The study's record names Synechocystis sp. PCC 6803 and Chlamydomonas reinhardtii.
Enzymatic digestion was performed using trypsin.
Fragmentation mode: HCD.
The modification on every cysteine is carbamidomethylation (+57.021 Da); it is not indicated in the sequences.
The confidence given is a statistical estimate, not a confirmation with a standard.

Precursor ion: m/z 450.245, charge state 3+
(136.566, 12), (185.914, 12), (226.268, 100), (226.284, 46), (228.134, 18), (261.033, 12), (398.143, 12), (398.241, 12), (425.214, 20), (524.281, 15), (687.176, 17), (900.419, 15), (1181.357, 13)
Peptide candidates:
* NLAVAIDQVYSR | 0.90
Mods: none; Theoretical neutral mass: 1347.7147 Da; Explained intensity: 21%; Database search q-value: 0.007; Protein match: 30S ribosomal protein 3, chloroplastic (CHLRE_02g083950v5, A8I8A3); Position in protein: 213-224; Neutral mass: 1347.713 Da; Residues the ladder does not order: N1-L2, A3-V4, A5-Q8, Y10-R12
Annotation:
| m/z | ion |
|---|---|
| 425.214 | y3 |
| 524.281 | y4 |
| 228.134 | b2 |
| 398.241 | b4 |